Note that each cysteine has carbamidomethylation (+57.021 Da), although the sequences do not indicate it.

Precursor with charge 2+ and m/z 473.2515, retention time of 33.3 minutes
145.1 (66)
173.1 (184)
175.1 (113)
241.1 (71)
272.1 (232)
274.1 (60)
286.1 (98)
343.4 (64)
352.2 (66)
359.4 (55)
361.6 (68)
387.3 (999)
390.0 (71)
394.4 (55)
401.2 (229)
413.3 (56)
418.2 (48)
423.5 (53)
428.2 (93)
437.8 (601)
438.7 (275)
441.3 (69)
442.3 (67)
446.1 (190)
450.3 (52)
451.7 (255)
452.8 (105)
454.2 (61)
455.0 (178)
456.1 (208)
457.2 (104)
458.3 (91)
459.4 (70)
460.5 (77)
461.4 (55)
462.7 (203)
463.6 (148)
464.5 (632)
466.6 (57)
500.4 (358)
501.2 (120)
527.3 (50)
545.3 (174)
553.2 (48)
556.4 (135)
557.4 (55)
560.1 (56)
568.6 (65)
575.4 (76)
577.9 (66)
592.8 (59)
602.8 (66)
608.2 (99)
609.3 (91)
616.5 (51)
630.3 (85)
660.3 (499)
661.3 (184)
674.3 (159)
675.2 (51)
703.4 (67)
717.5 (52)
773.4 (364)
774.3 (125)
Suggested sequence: TALCVEPR [99%]
Elemental formula: C39H68N12O13S | Calculated mass: 944.4750 Da | Mass error: +14.3 ppm | Bonds covered: 6 of 7 | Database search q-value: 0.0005 | Neutral mass: 944.488 Da | Order not shown by the fragments: T1-A2
Fragment assignments:
* 145.1 = a2
* 173.1 = b2
* 175.1 = y1
* 272.1 = y2
* 286.1 = b3
* 387.3 = y6(2+)
* 401.2 = y3
* 418.2 = a4
* 428.2 = b4-H2O
* 446.1 = b4
* 464.5 = parent-H2O(2+)
* 500.4 = y4
* 501.2 = y4 13C
* 527.3 = b5-H2O
* 545.3 = b5
* 660.3 = y5
* 661.3 = y5 13C
* 674.3 = b6
* 675.2 = b6 13C
* 773.4 = y6
* 774.3 = y6 13C

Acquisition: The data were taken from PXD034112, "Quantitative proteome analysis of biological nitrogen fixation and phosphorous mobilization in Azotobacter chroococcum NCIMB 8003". The sample: organism: Azotobacter chroococcum; strain: NCIMB 8003; material: cells. Cleavage enzyme: trypsin. Instrument: Orbitrap Fusion (fragmentation by CID). The fragment scans are low resolution (about ±0.5 m/z).